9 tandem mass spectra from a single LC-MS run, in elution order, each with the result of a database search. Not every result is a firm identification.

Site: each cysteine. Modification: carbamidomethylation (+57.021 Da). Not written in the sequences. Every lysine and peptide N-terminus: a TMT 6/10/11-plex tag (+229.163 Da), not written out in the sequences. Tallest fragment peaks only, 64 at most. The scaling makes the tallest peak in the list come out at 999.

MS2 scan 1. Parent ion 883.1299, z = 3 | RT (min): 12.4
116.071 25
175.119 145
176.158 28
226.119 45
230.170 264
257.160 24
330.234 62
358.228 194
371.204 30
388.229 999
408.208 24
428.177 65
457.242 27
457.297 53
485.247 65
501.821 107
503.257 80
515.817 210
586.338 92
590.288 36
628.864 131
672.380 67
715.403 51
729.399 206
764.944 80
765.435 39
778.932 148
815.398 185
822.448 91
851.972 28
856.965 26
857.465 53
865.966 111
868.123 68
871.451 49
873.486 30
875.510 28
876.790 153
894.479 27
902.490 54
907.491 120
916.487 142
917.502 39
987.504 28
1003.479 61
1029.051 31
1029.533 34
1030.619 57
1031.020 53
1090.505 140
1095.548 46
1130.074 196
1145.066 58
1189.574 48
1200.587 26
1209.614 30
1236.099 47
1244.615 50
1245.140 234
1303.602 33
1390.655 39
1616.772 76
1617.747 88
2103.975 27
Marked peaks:
175.119,y(1)
388.229,y(4)
503.257,y(5)
590.288,y(6)
815.398,y(8)
408.208,y(8)²⁺
1003.479,y(10)
1090.505,y(11)
1189.574,y(12)
1303.602,y(13)
1390.655,y(14)
987.504,y(17)²⁺
1031.020,y(18)²⁺
1095.548,y(19)²⁺
1145.066,y(20)²⁺
358.228,b(1)
457.297,b(2)
586.338,b(3)
1030.619,b(5)
515.817,b(5)²⁺
628.864,b(7)²⁺
672.380,b(8)²⁺
729.399,b(9)²⁺
778.932,b(10)²⁺
822.448,b(11)²⁺
865.966,b(12)²⁺
916.487,b(13)²⁺
1029.051,b(15)²⁺
1130.074,b(17)²⁺
257.160,y(2)-NH3
371.204,y(4)-NH3
856.965,b(12)-H2O²⁺
857.465,b(12)-NH3²⁺
907.491,b(13)-H2O²⁺
330.234,a(1)
876.790,prec-H2O³⁺
226.119,internal PQ
428.177,internal PESN
230.170,intact tag
Match: QVESKPESNVSSTPQSN(deam)GGVR as its M+1 isotope
Estimated probability: 0.90

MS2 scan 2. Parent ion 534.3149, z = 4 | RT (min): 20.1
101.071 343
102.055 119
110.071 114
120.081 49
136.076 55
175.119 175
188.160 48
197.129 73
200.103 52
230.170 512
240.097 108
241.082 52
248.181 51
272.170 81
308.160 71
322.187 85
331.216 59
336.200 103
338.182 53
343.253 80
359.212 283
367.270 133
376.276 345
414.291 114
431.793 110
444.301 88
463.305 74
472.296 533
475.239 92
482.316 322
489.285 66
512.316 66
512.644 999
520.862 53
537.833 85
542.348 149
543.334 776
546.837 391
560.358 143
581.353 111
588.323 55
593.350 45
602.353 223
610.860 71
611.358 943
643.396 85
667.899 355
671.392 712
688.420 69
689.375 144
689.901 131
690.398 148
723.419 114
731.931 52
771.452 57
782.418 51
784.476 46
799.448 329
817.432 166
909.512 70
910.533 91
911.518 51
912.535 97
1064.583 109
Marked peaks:
376.276,y(1)
367.270,y(2)²⁺
431.793,y(3)²⁺
482.316,y(4)²⁺
546.837,y(5)²⁺
611.358,y(6)²⁺
667.899,y(7)²⁺
731.931,y(8)²⁺
359.212,b(1)
472.296,b(2)
543.334,b(3)
671.392,b(4)
799.448,b(5)
912.535,b(6)
537.833,y(5)-H2O²⁺
602.353,y(6)-H2O²⁺
723.419,y(8)-NH3²⁺
782.418,b(5)-NH3
331.216,a(1)
444.301,a(2)
643.396,a(4)
771.452,a(5)
200.103,internal AQ
101.071,imm. Q
102.055,imm. E
230.170,intact tag
Match: ELAQQIEETEKK as its M+1 isotope
Estimated probability: 0.99
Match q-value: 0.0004

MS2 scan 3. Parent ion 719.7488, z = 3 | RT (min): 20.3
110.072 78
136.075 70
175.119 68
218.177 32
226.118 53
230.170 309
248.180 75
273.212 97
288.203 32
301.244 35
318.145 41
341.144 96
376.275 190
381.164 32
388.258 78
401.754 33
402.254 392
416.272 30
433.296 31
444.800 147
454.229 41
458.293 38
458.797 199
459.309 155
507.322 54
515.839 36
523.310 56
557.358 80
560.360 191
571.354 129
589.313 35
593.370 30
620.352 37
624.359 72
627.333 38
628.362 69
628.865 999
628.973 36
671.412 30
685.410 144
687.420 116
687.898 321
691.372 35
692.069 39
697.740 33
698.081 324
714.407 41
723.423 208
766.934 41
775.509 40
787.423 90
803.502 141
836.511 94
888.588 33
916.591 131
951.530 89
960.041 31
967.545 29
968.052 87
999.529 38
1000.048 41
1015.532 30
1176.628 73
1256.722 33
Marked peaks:
376.275,y(1)
523.310,y(2)
624.359,y(3)
787.423,y(4)
1015.532,y(6)
803.502,b(3)
402.254,b(3)²⁺
916.591,b(4)
458.797,b(4)²⁺
507.322,b(5)²⁺
571.354,b(6)²⁺
1256.722,b(7)
628.865,b(7)²⁺
685.410,b(8)²⁺
766.934,b(9)²⁺
560.360,y(3)-CH4SO
723.423,y(4)-CH4SO
836.511,y(5)-CH4SO
951.530,y(6)-CH4SO
620.352,b(7)-NH3²⁺
775.509,a(3)
888.588,a(4)
698.081,prec-CH4SO³⁺
226.118,internal PQ
341.144,internal PQD
454.229,internal LPQD
136.075,imm. Y
230.170,intact tag
Match: KSELPQDIYTM(ox)K as its M+1 isotope
Estimated probability: 0.99
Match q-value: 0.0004

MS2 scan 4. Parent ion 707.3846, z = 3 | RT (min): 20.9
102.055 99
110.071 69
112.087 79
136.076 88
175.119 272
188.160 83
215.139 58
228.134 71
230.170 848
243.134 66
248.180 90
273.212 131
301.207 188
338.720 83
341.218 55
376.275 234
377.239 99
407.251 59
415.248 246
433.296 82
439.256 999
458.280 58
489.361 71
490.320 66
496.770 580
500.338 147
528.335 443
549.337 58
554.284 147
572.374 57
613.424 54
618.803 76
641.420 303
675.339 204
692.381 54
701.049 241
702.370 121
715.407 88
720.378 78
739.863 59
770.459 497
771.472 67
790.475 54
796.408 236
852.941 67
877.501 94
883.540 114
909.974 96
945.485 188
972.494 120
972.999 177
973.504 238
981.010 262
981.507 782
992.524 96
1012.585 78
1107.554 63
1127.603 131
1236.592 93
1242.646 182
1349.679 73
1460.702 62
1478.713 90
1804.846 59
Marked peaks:
175.119,y(1)
338.720,y(4)²⁺
790.475,y(5)
877.501,y(6)
439.256,y(6)²⁺
992.524,y(7)
496.770,y(7)²⁺
1107.554,y(8)
554.284,y(8)²⁺
1236.592,y(9)
618.803,y(9)²⁺
1349.679,y(10)
675.339,y(10)²⁺
1478.713,y(11)
739.863,y(11)²⁺
796.408,y(12)²⁺
852.941,y(13)²⁺
909.974,y(14)²⁺
301.207,b(1)
415.248,b(2)
528.335,b(3)
641.420,b(4)
770.459,b(5)
883.540,b(6)
1012.585,b(7)
1127.603,b(8)
1242.646,b(9)
972.999,b(14)²⁺
572.374,y(3)-NH3
1460.702,y(11)-H2O
273.212,a(1)
500.338,a(3)
613.424,a(4)
701.049,prec-H2O³⁺
215.139,internal IE-CO
228.134,internal NL
243.134,internal IE
341.218,internal NLI
102.055,imm. E
112.087,imm. R-NH3
230.170,intact tag
973.504,b(14)²⁺+i
Match: ANLIELEDDSNSGKR as its M+1 isotope
Estimated probability: 0.99
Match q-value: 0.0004

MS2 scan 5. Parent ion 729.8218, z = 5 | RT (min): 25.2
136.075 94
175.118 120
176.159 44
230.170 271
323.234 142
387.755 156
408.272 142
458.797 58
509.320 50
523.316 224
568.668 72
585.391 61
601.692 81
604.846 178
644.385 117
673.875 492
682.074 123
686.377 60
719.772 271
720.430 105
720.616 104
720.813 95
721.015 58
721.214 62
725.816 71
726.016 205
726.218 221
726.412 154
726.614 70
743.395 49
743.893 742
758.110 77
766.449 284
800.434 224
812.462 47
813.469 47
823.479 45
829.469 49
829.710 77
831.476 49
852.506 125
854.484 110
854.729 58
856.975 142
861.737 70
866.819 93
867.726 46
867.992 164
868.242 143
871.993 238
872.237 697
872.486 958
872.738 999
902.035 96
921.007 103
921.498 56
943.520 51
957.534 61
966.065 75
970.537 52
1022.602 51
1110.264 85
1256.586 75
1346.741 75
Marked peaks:
175.118,y(1)
323.234,y(3)²⁺
387.755,y(4)²⁺
1346.741,y(10)
673.875,y(10)²⁺
852.506,y(11)²⁺
568.668,y(11)³⁺
902.035,y(12)²⁺
601.692,y(12)³⁺
966.065,y(13)²⁺
644.385,y(13)³⁺
1022.602,y(14)²⁺
682.074,y(14)³⁺
719.772,y(15)³⁺
758.110,y(16)³⁺
812.462,y(17)³⁺
866.819,y(18)³⁺
943.520,y(20)³⁺
408.272,b(3)²⁺
458.797,b(4)²⁺
523.316,b(5)²⁺
604.846,b(6)²⁺
686.377,b(7)²⁺
743.893,b(8)²⁺
800.434,b(9)²⁺
856.975,b(10)²⁺
921.007,b(11)²⁺
970.537,b(12)²⁺
766.449,b(13)³⁺
725.816,prec-H2O⁵⁺
726.016,prec-NH3⁵⁺
585.391,internal QVK
136.075,imm. Y
230.170,intact tag
726.218,prec-NH3⁵⁺+i
726.412,prec-NH3⁵⁺+2i
726.614,prec-NH3⁵⁺+3i
Match: VKETEYYDILQVKPTASSEEIKR as its M+2 isotope
Estimated probability: 0.99
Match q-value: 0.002

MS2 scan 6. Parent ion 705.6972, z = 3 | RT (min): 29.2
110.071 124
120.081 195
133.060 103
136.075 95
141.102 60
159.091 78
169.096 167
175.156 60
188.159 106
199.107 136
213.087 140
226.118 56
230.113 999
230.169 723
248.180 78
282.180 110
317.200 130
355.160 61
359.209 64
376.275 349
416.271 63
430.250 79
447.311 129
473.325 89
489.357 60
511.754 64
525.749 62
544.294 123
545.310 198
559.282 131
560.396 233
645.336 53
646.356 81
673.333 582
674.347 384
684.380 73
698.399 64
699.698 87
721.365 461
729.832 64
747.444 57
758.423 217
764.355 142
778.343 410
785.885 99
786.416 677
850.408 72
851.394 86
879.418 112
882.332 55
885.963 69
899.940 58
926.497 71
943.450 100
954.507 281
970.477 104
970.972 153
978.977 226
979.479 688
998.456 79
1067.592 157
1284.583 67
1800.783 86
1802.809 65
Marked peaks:
376.275,y(1)
447.311,y(2)
560.396,y(3)
721.365,y(10)²⁺
785.885,y(11)²⁺
850.408,y(12)²⁺
899.940,y(13)²⁺
317.200,b(1)
416.271,b(2)
545.310,b(3)
674.347,b(4)
646.356,a(4)
699.698,prec-H2O³⁺
355.160,internal EPQ
120.081,imm. F
159.091,imm. W
230.169,intact tag
Match: SVEEPQEFWGDIAK with a sodium ion in place of a proton (+21.982 Da); the site is not settled
Estimated probability: 0.90

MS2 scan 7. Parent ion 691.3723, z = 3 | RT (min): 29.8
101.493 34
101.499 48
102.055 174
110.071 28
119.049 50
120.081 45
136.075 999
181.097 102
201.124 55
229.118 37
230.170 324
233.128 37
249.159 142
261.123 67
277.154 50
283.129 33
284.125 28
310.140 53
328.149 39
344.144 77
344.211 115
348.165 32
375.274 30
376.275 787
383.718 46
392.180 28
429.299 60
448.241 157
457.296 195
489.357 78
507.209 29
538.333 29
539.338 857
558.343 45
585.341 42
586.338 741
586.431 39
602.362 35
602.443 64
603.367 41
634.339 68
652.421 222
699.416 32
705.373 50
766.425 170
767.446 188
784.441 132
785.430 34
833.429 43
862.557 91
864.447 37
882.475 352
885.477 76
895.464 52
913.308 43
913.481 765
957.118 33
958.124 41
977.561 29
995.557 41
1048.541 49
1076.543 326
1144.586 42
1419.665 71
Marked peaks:
376.275,y(1)
539.338,y(2)
652.421,y(3)
767.446,y(4)
882.475,y(5)
995.557,y(6)
864.447,y(12)²⁺
344.211,b(1)
457.296,b(2)
586.338,b(3)
784.441,b(5)
913.481,b(6)
1076.543,b(7)
766.425,b(5)-H2O
895.464,b(6)-H2O
429.299,a(2)
558.343,a(3)
1048.541,a(7)
201.124,internal ID-CO
229.118,internal ID
249.159,internal YI-CO
277.154,internal YI
310.140,internal EPT-H2O
328.149,internal EPT
344.144,internal IDD
392.180,internal YID
507.209,internal YIDD
102.055,imm. E
136.075,imm. Y
230.170,intact tag
Match: NIEPTEYIDDLYK as its M+1 isotope
Estimated probability: 0.99
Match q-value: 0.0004

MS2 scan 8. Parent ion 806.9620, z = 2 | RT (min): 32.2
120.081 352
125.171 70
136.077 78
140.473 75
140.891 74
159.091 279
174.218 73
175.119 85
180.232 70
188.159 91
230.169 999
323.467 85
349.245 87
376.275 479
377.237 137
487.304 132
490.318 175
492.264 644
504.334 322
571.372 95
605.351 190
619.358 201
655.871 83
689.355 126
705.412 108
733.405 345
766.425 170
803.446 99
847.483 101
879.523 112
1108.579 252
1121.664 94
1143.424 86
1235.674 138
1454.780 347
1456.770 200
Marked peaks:
376.275,y(1)
504.334,y(2)
619.358,y(3)
766.425,y(4)
879.523,y(5)
1235.674,y(8)
377.237,b(1)
492.264,b(2)
605.351,b(3)
733.405,b(4)
1108.579,b(7)
487.304,y(2)-NH3
349.245,a(1)
705.412,a(4)
120.081,imm. F
230.169,intact tag
Match: FDLQLFDQK as its M+1 isotope
Estimated probability: 0.99
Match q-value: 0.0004

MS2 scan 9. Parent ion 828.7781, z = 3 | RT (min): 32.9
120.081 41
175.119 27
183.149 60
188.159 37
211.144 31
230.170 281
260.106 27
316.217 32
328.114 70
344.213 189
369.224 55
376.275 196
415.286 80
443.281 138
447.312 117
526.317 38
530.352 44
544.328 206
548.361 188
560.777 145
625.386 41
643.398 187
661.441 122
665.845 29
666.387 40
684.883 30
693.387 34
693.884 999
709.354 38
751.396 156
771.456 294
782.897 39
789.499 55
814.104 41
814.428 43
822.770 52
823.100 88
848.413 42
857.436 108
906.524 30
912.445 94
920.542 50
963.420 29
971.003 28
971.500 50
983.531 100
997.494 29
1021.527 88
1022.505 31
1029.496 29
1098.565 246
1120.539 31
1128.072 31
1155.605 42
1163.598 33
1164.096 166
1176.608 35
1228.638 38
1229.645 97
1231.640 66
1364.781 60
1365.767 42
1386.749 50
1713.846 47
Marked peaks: no ion series assigned
Match: no confident match

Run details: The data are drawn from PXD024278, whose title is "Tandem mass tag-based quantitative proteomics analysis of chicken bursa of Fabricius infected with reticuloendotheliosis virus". In terms of species, the sample is from Gallus gallus. The sample: strain: specific-pathogen-free chicken; material: bursa of Fabricius; fraction: 5. The protease used was trypsin. For these measurements the instrument was Q Exactive Plus and fragmentation was done by HCD.